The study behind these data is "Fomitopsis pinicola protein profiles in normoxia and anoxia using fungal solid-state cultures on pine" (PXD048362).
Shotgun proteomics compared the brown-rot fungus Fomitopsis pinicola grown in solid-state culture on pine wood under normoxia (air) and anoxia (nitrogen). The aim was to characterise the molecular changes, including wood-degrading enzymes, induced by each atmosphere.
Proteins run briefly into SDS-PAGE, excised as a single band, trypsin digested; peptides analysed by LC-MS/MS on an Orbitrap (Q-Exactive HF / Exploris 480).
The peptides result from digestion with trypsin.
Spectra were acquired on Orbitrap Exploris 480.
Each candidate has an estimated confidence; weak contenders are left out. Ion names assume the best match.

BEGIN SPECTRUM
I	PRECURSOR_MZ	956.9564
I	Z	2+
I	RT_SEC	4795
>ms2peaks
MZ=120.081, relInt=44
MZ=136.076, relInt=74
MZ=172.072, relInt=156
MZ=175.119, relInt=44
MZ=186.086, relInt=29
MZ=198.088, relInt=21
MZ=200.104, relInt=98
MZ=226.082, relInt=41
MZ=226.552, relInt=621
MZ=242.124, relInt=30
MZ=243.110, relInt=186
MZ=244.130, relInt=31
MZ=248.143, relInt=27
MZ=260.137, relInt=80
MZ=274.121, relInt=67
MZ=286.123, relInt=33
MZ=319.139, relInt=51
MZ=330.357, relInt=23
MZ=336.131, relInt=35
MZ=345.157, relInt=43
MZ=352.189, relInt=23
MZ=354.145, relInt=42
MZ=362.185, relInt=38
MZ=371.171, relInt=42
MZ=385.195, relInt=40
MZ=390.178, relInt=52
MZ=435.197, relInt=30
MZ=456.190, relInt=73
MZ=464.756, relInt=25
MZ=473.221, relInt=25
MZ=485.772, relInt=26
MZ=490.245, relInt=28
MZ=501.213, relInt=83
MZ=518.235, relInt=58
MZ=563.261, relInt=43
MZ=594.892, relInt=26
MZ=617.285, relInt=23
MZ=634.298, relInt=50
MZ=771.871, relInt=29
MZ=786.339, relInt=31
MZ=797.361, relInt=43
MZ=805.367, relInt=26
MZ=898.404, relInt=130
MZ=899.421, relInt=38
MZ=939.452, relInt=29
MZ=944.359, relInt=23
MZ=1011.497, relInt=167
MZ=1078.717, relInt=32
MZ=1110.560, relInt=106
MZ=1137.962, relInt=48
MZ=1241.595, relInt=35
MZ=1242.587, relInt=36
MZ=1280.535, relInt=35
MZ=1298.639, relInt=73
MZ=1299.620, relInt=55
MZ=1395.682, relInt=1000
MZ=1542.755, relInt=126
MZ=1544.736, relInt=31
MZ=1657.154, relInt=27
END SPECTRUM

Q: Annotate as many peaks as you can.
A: y1 175.119, y3 435.197, y4 563.261, y5 634.298, y6 797.361, y7 898.404, y8 1011.497, y9 1110.560, y10 1241.595, y11 1298.639, y12 1395.682, y13 1542.755, y13(2+) 771.871, b2 172.072, b3 243.110, b4 371.171, b5 518.235, b3-17 226.082, b4-17 354.145, b5-17 501.213, b8-17 786.339, a5 490.245, internal NA 186.086, internal AQ 200.104, internal PGM 286.123, imm(F) 120.081, imm(Y) 136.076, y10 isotope 1242.587

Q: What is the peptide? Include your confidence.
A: GNAQFPGMVITYAQMER (0.99)

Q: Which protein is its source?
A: fumarate reductase (NADH) (DAEQUDRAFT_730877, A0A165MPK2, Daedalea quercina), residues 123 to 139; number of other genes with the same peptide: 1.

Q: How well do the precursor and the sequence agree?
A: The theoretical value, m/z 956.9558, yields a relative error of +0.6 ppm.

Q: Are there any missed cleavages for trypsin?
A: None present.